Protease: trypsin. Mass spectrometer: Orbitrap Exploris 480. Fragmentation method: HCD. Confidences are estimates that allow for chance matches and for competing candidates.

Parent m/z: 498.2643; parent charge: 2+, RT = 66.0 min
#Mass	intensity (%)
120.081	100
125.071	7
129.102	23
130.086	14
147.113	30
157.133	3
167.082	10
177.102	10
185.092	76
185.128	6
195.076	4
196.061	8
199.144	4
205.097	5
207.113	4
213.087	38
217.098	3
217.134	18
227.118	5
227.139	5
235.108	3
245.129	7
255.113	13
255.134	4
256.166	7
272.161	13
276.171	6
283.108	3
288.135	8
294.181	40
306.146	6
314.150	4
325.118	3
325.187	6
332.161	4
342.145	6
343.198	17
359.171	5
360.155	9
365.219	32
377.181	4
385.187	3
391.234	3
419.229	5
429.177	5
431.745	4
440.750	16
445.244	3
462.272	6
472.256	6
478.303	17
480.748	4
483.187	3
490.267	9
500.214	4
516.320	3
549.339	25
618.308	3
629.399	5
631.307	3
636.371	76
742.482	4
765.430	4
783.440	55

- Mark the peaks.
  y1	147.113
y2	294.181
y3	365.219
y4	478.303
y5	549.339
y6	636.371
y7	783.440
y8^2	440.750
b2	213.087
b3	360.155
b6	631.307
y1-H2O	129.102
y1-NH3	130.086
y2-H2O	276.171
y7-H2O	765.430
y8-H2O^2	431.745
b2-H2O	195.076
b3-H2O	342.145
b4-H2O	429.177
b5-H2O	500.214
a2	185.092
a3	332.161
int AL-CO	157.133
int AL	185.128
int FS-CO	207.113
int FS-H2O	217.098
int PF-CO	217.134
int FS	235.108
int PF	245.129
int ALA	256.166
int SAL	272.161
int FSA-H2O	288.135
int FSA	306.146
int SALA	343.198
int FSAL	419.229
Imm-F	120.081

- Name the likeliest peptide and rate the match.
  DPFSALAFK [0.99]

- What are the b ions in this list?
  b2, b3 and b6.

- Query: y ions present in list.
  y1, y2, y3, y4, y5, y6, y7 and y8.